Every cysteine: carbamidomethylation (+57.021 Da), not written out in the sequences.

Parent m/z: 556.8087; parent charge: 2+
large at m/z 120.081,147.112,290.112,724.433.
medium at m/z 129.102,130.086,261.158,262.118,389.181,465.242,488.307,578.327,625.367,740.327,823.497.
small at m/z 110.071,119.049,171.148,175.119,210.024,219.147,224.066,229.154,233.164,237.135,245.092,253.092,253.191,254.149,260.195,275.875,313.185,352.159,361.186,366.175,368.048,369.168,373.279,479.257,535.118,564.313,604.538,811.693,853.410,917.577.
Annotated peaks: y1 +K at 147.112, y2 +L at 260.195, y3 +L at 373.279, y4 +D at 488.307, y5 +H at 625.367, y5++ at 313.185, y6 +V at 724.433, y7 +V at 823.497, b2 +(+27.99)-NF at 290.112, b3 +V at 389.181, b6 +VHD at 740.327, b7 +L at 853.410, y1-H2O at 129.102, y1-NH3 at 130.086, a2 at 262.118, a3 at 361.186, VH internal at 237.135, HD internal at 253.092, VHD internal at 352.159, HDL internal at 366.175, VHDL internal at 465.242, HDLL internal at 479.257, imm H at 110.071, imm F at 120.081
Possible sequences:
1. (+27.99)-NFVVHDLLK (confidence 85%)
Modifications: formylation on the N-terminus
Molecular formula: C52H81N13O14
Error: +0.2 ppm
Bonds covered: 7 of 8
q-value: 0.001

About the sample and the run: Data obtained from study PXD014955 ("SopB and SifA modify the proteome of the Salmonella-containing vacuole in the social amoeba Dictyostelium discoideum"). The study covers Dictyostelium discoideum and Salmonella enterica subsp. enterica serovar Typhimurium str. 14028S. Experimental condition: fraction: gel slice 1. The peptides result from digestion with trypsin. Fragmentation was carried out by HCD, with Q Exactive as the instrument.